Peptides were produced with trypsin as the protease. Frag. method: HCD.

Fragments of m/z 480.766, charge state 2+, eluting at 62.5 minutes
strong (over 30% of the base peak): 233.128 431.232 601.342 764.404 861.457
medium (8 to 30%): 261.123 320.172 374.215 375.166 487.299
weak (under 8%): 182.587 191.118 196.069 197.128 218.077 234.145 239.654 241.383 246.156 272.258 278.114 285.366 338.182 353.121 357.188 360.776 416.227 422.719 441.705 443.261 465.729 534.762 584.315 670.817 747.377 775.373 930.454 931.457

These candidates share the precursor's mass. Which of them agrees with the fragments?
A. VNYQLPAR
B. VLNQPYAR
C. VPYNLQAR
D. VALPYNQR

C. Matched b and y ions per candidate: 4 for A, 3 for B, 8 for C and 2 for D.

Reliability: near certain
Explained peaks:
197.128 b2
233.128 int(PY-CO)
246.156 y2
261.123 int(PY)
278.114 int(YN)
357.188 y3-NH3
374.215 y3
375.166 int(PYN)
422.719 y7-NH3^2+
431.232 y7^2+
487.299 y4
584.315 y5-NH3
601.342 y5
747.377 y6-NH3
764.404 y6
861.457 y7